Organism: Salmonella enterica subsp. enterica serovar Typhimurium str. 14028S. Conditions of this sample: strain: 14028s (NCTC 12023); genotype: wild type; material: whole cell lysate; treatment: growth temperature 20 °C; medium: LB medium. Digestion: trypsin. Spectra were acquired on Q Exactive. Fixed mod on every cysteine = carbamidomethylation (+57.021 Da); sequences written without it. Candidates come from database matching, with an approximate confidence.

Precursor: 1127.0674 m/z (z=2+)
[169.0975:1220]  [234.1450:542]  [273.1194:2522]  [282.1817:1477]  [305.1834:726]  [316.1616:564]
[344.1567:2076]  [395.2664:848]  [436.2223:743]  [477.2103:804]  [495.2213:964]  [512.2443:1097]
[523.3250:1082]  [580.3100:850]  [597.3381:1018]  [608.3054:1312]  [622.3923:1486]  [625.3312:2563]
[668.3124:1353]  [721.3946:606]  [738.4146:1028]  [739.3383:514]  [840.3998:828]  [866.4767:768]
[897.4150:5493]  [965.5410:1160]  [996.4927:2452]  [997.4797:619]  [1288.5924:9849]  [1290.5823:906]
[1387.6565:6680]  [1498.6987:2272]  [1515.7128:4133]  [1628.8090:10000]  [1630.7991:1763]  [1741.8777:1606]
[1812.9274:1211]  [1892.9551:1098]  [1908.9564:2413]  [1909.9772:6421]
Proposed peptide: TGNAPAILQVYEVGTATMMASK
How sure: 99%
Modified residues: none | Theoretical neutral mass: 2252.1181 Da | Error: +1.0 ppm | Intensity explained: 91% | Cleavages seen: 16 of 21 | Residues the ladder does not order: T1-N3, Y11-E12, T17-M18, S21-K22
Peak labels: y2 (234.15) | y3 (305.18) | y4 (436.22) | y6 (668.31) | y7 (739.34) | y8 (840.40) | y9 (897.42) | y10 (996.49) | y12 (1288.59) | y13 (1387.66) | y14 (1515.71) | y15 (1628.81) | y16 (1741.88) | y17 (1812.93) | y18 (1909.98) | b3 (273.12) | b4 (344.16) | b6 (512.24) | b7 (625.33) | b8 (738.41) | b9 (866.48) | b10 (965.54) | y14-NH3 (1498.70) | y18-NH3 (1892.96) | b6-NH3 (495.22) | b7-NH3 (608.31) | b8-NH3 (721.39) | a4 (316.16) | a7 (597.34) | internal-AP (169.10) | internal-PAI (282.18) | internal-PAIL (395.27) | internal-PAILQ (523.33) | internal-PAILQV (622.39)